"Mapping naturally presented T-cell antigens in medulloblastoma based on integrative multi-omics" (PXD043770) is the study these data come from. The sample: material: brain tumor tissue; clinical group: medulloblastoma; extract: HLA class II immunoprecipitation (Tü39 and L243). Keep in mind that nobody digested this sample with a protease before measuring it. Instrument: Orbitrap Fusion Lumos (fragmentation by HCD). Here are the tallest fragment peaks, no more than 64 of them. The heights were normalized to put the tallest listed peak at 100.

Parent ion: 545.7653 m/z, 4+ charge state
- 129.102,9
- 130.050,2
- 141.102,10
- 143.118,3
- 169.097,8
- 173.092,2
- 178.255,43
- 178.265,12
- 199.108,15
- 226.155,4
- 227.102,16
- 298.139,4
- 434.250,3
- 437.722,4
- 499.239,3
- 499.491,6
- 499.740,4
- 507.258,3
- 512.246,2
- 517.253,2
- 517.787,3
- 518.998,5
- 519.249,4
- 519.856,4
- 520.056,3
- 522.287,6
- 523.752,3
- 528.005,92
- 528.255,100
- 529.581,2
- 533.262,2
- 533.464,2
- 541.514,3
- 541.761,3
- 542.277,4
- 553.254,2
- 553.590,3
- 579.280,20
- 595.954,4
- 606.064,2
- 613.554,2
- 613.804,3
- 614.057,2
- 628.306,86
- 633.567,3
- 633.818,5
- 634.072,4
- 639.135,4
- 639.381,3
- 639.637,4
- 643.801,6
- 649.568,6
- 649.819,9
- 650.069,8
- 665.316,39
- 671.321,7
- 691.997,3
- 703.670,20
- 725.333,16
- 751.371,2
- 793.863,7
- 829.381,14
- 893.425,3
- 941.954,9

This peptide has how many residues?
The peptide is 19 residues long.

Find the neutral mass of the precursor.
2179.032 Da, the result of (m/z minus 1.00728) times 4.

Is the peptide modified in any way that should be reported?
The answer is no.

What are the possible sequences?
* APEPKAHYEPADRAREVED, probability 99%

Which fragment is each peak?
a2 (141.102); b2 (169.097); b3 (298.139); internal PKAH (434.250); y7^2 (437.722); b9^2 (512.246); y18^4 (528.005); y18^4 M+1 (528.255); y13^3 (529.581); y14^3 (553.254); y14^3 M+1 (553.590); y10^2 (579.280); y15^3 (595.954); y16^3 (628.306); y11^2 (643.801); y17^3 (671.321); y18^3 (703.670); y12^2 (725.333); y13^2 (793.863); y14^2 (829.381); y15^2 (893.425); y16^2 (941.954)